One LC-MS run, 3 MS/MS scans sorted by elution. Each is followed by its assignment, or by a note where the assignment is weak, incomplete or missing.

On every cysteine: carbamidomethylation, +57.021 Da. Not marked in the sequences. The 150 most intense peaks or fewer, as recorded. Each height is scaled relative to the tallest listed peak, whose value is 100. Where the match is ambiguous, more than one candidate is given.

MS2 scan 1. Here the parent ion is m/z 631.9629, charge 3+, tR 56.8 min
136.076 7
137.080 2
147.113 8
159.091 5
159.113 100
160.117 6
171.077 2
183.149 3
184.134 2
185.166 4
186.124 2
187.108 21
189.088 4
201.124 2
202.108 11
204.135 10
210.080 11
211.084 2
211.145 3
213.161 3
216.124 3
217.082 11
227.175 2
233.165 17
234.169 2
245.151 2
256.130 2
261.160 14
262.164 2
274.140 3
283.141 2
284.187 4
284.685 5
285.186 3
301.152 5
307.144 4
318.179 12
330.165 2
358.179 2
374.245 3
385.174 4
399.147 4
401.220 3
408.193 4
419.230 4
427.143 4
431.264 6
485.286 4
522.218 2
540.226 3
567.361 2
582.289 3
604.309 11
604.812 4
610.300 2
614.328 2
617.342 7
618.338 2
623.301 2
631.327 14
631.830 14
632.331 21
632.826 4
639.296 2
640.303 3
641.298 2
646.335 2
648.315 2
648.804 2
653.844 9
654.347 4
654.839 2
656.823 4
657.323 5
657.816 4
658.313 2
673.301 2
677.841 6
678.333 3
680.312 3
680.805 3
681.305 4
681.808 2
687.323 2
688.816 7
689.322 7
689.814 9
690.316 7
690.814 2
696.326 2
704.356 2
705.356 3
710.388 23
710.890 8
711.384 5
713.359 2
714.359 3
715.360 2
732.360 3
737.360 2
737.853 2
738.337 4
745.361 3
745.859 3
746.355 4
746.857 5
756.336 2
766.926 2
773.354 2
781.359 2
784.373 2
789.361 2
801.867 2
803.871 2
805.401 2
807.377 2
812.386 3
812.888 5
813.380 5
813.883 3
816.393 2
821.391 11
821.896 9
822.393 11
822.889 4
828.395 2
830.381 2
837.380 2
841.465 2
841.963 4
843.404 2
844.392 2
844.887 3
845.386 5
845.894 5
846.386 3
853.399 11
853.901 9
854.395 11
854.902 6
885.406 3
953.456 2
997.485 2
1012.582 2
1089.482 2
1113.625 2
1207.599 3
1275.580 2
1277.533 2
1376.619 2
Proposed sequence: SVSELPIM[Oxidation]HQDWLNGK plus an aluminium ion in place of three protons (+23.958 Da), site not determined
Confidence: 85%
Not ruled out: something unlisted, probability 15%
Peaks accounted for: y1 (147.113); immonium W (159.091); a2 (159.113); a2+i (160.117); y2-H2O (186.124); b2 (187.108); y2 (204.135); b3-H2O (256.130); b3 (274.140); y3-NH3 (301.152); y3 (318.179); y6-NH3(2+) (358.179); a4 (399.147); b4 (427.143); y4 (431.264); b5-H2O (522.218); b5 (540.226); y5 (617.342); internal-PIM[Oxidation]HQ (623.301); y11(2+) (677.841); y6-H2O (714.359); y6-H2O+i (715.360); y6 (732.360); y13-H2O(2+) (801.867); y14-CH4SO(2+) (822.393); y14-CH4SO(2+)+i (822.889); y7-NH3 (843.404); y14-H2O(2+) (845.386); y14-H2O(2+)+i (845.894); y14(2+) (854.395); y14(2+)+i (854.902); y8 (997.485); b11 (1277.533)

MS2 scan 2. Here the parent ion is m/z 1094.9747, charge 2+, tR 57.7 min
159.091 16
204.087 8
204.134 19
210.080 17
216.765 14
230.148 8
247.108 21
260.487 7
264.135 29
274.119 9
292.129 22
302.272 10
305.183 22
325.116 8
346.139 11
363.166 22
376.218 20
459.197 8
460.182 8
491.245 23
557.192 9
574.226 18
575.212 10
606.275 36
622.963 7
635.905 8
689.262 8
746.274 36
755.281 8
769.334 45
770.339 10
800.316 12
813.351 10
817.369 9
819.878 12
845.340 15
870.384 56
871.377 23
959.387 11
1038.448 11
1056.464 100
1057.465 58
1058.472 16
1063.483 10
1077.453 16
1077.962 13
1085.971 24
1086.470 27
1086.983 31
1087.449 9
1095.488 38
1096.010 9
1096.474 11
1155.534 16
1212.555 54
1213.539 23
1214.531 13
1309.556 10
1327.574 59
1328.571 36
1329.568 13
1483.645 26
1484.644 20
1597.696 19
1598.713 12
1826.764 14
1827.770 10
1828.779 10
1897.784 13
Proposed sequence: unidentified

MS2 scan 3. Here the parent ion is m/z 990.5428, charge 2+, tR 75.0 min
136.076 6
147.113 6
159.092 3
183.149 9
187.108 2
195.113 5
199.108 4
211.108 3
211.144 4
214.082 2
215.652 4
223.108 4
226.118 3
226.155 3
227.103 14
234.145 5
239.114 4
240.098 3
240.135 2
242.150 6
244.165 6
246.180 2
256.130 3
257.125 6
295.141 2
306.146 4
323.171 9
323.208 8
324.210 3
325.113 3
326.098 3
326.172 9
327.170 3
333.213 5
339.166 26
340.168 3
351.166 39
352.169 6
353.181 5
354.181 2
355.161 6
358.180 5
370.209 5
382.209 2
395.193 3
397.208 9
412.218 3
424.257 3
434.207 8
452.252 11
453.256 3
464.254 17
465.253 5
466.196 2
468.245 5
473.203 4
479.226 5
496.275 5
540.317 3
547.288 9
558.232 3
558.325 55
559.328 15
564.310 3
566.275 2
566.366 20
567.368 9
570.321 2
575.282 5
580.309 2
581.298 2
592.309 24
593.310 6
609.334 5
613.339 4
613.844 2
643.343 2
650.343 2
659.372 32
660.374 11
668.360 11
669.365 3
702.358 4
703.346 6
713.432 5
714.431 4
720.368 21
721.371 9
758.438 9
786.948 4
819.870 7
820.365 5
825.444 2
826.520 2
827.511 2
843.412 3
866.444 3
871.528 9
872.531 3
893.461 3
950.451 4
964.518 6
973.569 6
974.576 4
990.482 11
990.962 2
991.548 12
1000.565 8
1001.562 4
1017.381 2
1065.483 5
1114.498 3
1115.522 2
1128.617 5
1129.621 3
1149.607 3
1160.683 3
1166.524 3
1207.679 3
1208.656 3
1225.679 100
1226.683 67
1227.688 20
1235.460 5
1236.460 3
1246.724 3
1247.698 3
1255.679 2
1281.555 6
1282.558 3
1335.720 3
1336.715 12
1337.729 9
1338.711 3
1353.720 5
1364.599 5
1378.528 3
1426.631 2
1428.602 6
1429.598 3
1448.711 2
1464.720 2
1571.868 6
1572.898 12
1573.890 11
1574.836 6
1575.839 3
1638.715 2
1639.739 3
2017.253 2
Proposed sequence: QVQLQQPGTELVTPGASVK
Confidence: 40%
Not ruled out: something unlisted, probability 60%
Peaks accounted for: y1 (147.113); b2-NH3 (211.108); internal-PGA (226.118); y2 (246.180); internal-PGT (256.130); y3 (333.213); b3-NH3 (339.166); b3-NH3+i (340.168); internal-QLQ (370.209); internal-PGASV (412.218); b4-NH3 (452.252); b4-NH3+i (453.256); y6-H2O (540.317); y6 (558.325); y6+i (559.328); b5-NH3 (580.309); y7 (659.372); y7+i (660.374); y8 (758.438); y9 (871.528); y9+i (872.531); y10 (1000.565); y10+i (1001.562); y13 (1255.679)

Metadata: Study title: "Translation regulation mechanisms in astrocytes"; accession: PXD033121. Taxon: Mus musculus. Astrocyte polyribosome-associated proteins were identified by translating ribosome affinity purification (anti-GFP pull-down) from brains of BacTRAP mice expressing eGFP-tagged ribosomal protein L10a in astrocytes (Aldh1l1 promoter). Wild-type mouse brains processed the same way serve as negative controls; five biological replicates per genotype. Digest: trypsin. Instrument: Q Exactive HF (fragmentation by HCD).